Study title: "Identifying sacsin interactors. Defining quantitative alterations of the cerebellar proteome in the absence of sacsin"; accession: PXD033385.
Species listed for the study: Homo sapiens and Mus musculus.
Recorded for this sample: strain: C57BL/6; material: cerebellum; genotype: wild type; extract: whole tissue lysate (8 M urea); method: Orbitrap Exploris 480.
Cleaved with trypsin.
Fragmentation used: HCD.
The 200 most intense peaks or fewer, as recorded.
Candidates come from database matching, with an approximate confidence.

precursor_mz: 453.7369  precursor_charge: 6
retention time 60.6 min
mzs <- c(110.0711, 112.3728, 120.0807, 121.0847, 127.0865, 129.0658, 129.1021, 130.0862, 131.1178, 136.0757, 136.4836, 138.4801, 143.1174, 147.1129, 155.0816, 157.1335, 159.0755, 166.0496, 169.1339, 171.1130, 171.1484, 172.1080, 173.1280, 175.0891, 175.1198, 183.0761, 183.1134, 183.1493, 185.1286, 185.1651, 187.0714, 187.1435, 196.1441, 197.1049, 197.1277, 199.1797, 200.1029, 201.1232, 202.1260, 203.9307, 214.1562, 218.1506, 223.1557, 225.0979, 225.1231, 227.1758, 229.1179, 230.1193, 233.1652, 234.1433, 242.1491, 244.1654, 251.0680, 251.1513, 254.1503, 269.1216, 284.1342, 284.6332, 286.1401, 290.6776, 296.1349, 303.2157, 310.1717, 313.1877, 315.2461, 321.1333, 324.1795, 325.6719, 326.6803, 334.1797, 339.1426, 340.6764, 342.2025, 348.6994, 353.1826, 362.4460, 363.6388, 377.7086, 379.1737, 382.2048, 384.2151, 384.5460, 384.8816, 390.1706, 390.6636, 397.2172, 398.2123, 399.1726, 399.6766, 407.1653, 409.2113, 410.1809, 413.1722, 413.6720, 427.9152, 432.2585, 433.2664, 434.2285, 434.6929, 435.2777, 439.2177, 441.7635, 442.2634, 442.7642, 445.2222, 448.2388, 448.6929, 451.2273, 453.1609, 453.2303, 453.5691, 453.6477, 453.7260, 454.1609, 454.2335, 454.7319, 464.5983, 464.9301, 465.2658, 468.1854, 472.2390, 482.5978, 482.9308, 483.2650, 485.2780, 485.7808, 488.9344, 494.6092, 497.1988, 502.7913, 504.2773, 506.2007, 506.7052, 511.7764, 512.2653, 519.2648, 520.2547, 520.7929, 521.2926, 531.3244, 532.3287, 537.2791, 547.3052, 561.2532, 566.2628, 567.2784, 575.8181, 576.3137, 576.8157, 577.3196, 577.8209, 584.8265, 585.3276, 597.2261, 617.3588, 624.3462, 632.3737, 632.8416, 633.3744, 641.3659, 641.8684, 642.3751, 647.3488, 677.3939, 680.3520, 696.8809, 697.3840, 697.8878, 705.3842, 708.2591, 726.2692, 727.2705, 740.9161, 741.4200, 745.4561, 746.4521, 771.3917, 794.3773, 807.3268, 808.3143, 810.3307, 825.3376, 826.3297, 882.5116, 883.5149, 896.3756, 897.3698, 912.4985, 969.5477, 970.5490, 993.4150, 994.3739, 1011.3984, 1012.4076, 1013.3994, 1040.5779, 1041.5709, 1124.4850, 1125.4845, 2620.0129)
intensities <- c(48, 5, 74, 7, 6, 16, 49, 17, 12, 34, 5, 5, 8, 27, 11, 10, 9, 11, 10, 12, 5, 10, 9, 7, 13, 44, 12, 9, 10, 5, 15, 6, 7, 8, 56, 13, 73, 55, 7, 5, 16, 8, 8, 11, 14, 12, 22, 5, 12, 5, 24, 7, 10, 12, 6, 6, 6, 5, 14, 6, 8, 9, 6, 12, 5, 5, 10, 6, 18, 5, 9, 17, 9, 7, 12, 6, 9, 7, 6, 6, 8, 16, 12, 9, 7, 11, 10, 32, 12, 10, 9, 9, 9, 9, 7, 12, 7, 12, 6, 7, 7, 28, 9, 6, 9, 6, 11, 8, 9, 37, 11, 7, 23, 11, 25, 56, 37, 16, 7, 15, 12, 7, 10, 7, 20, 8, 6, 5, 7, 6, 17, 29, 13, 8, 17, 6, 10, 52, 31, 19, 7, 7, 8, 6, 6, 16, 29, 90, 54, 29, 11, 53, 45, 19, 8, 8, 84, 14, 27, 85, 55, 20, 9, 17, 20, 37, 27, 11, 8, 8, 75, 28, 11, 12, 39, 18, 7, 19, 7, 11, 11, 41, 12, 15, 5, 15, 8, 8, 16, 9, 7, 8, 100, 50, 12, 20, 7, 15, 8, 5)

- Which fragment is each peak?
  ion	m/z
y1 +K	147.1129
y2 +R	303.2157
y3 +E	432.2585
y4 +V	531.3244
y5 +T	632.3737
y6 +I	745.4561
y7 +H	882.5116
y7^2	441.7635
y8 +S	969.5477
y8^2	485.2780
y9 +A	1040.5779
y9^2	520.7929
y10^2 +Q	584.8265
y11^2 +I	641.3659
y11^3	427.9152
y13^2 +AQ	740.9161
b3 +SNH	339.1426
b4 +E	468.1854
b5 +E	597.2261
b6 +E	726.2692
b6^2	363.6388
b7 +V	825.3376
b7^2	413.1722
b8 +A	896.3756
b8^2	448.6929
b9 +D	1011.3984
b9^2	506.2007
b10 +L	1124.4850
y1-H2O	129.1021
y1-NH3	130.0862
y10-H2O^2	575.8181
y10-NH3^2	576.3137
y12-NH3^2	696.8809
b3-H2O	321.1333
b6-H2O	708.2591
b7-H2O	807.3268
b7-NH3	808.3143
b9-NH3	994.3739
b9-H2O^2	497.1988
int. VA-CO	143.1174
int. LA-CO	157.1335
int. AS	159.0755
int. VA	171.1130
int. AQ-CO	172.1080
int. TV-CO	173.1280
int. TV-H2O	183.1134
int. LA	185.1286
int. AD	187.0714
int. SH-CO	197.1049
int. LL-CO	199.1797
int. AQ	200.1029
int. TV	201.1232
int. QI-CO	214.1562
int. HI-CO	223.1557
int. SH	225.0979
int. LL	227.1758
int. EV	229.1179
int. QI	242.1491
int. HI	251.1513
int. VAD	286.1401
int. ASH	296.1349
int. LAQ	313.1877
int. DLL	342.2025
immonium H	110.0711
int. TV iso1	202.1260
int. EV iso1	230.1193
b7^2 iso1	413.6720
y7^2 iso1	442.2634
y7^2 iso2	442.7642
y8^2 iso1	485.7808
b9^2 iso1	506.7052
y9^2 iso1	521.2926
y4 iso1	532.3287
y10-NH3^2 iso1	576.8157
y10-NH3^2 iso2	577.3196
y10-NH3^2 iso3	577.8209
y10^2 iso1	585.3276
y5 iso1	633.3744
y11^2 iso1	641.8684
y11^2 iso2	642.3751
y12-NH3^2 iso1	697.3840
y12-NH3^2 iso2	697.8878
b6 iso1	727.2705
y13^2 iso1	741.4200
y7 iso1	883.5149
y8 iso1	970.5490
b9 iso1	1012.4076
b10 iso1	1125.4845

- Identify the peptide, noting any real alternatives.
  {"SNHEEEVADLLAQIQASHITVERK": "99%"}